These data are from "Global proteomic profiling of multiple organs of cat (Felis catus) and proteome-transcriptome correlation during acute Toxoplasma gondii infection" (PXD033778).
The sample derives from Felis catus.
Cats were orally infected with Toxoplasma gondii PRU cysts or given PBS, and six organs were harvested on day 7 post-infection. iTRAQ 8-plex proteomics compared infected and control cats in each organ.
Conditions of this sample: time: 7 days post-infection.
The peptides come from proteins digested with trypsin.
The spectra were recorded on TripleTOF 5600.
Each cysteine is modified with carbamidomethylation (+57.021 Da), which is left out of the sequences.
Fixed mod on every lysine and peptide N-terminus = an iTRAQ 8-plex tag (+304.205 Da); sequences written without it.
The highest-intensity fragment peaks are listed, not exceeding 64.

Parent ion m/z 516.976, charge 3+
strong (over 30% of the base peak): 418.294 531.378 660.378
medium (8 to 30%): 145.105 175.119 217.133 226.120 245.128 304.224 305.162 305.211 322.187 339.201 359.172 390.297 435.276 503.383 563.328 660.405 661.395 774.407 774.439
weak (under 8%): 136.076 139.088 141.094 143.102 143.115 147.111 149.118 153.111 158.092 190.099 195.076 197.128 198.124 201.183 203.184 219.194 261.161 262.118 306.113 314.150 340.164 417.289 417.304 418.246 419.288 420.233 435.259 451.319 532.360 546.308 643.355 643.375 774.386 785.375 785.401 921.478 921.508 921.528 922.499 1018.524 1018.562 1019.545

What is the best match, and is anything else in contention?
LLPFNPQLFR (99%)

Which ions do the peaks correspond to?
y1-17 = 158.092; y1 = 175.119; int. PQ-28 = 198.124; int. PF-28 = 217.133; int. PQ = 226.120; int. PF = 245.128; int. LF = 261.161; int. FN = 262.118; y2-17 = 305.162; whole tag = 305.211; y2 = 322.187; int. PQL = 339.201; int. NPQ = 340.164; int. PFN = 359.172; a1 = 390.297; y3-17 = 418.246; b1 = 418.294; y3 = 435.276; a2 = 503.383; b2 = 531.378; y4-17 = 546.308; y4 = 563.328; y5-17 = 643.355; y5 = 660.378; y6 = 774.439; y7 = 921.508; y8 = 1018.562

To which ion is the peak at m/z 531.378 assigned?
The peak at m/z 531.378 comes from b2, that is, the first 2 residues (LL), charge 1+.